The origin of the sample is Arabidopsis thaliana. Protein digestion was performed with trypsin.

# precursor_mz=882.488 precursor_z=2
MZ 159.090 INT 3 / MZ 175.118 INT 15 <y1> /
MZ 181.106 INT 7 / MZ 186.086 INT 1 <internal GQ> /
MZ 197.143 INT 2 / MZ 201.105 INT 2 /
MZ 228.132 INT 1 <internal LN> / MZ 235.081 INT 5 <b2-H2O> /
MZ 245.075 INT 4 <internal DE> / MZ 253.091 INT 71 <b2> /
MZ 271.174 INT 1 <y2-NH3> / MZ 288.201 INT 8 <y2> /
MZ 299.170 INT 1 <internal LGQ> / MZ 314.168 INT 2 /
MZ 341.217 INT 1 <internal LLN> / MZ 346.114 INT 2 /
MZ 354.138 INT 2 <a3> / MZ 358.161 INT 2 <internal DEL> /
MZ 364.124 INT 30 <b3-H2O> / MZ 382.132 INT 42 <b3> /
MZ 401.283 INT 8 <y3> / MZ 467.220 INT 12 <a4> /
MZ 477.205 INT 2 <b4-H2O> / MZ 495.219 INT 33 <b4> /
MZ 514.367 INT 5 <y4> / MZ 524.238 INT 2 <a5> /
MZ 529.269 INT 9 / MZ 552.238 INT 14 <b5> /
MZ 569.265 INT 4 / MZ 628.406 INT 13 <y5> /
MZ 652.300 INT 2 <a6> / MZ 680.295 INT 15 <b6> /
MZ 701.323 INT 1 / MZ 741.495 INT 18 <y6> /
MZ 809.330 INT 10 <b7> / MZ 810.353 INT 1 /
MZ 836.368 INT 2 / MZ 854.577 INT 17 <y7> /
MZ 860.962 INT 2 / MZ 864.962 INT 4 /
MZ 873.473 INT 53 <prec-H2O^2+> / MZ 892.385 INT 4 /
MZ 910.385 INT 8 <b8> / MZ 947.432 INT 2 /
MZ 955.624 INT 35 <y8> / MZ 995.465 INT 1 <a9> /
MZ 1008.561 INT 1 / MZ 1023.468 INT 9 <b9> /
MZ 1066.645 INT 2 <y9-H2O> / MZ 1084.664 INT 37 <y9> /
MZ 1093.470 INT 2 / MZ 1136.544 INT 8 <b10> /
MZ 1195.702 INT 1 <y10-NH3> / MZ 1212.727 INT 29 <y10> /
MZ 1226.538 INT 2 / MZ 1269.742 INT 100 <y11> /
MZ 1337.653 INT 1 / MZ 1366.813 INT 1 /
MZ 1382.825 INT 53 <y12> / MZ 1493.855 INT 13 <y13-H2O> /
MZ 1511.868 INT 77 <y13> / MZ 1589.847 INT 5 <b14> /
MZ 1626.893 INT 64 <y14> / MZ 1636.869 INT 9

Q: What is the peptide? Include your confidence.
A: HDELGQETLLNLLLR
Probability correct: 99%

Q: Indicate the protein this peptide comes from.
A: 26S proteasome non-ATPase regulatory subunit 3 homolog A (RPN3A, Q9LNU4), residues 196 to 210; it is shared, with other genes numbering 6.